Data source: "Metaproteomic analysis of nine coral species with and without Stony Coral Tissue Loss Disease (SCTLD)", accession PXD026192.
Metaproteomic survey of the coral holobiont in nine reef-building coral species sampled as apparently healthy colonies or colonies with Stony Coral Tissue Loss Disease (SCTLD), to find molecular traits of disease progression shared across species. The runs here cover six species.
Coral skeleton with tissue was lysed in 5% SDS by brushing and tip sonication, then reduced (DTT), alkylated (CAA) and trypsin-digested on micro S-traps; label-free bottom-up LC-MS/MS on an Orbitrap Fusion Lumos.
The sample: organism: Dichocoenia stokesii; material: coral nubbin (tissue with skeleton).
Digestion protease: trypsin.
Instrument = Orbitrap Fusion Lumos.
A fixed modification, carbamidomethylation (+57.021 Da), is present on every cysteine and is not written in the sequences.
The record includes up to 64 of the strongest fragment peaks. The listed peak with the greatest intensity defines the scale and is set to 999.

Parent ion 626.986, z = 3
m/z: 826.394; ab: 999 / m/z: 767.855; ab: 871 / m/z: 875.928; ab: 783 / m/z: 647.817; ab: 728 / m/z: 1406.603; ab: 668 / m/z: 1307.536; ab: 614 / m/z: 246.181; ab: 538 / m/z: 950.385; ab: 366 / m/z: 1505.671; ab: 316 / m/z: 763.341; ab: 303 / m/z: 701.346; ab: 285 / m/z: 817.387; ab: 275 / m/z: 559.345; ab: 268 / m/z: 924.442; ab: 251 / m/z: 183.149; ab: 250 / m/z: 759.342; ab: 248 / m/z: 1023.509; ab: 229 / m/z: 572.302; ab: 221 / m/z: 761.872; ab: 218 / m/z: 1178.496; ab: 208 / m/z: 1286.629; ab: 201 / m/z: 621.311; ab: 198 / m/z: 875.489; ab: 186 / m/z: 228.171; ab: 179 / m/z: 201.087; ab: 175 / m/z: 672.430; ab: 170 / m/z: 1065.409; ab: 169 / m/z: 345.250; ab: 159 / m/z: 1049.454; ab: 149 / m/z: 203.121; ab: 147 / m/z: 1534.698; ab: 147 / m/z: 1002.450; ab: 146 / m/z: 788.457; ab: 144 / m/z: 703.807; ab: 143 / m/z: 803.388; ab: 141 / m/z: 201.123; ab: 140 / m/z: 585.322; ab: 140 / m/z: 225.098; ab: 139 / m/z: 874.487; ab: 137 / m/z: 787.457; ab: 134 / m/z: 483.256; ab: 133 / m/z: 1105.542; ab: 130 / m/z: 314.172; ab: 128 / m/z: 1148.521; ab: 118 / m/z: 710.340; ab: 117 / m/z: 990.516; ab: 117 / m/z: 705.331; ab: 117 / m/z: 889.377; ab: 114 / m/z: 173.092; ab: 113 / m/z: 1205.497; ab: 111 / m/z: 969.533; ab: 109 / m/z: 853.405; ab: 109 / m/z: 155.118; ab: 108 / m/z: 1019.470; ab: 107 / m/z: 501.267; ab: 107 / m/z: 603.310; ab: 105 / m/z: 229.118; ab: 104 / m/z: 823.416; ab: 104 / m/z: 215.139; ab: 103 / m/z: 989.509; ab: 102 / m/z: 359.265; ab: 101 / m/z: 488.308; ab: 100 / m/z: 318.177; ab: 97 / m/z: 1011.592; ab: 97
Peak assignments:
246.181  y2
345.250  y3
823.416  y7
647.817  y11++
705.331  y12++
761.872  y13++
826.394  y14++
875.928  y15++
228.171  b2
585.322  b5
710.340  b12++
1534.698  b13
767.855  b13++
817.387  b14++
759.342  b13-NH3++
621.311  prec-NH3+++
201.123  int VE-CO
229.118  int VE
314.172  int DVV
Call: KVEIDAREDSFQ(+0.98)DVVK [0.95]
Chemical formula: C81H131N21O30 | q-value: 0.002 | Residues the ladder does not order: A6-D9, S10-Q12, V15-K16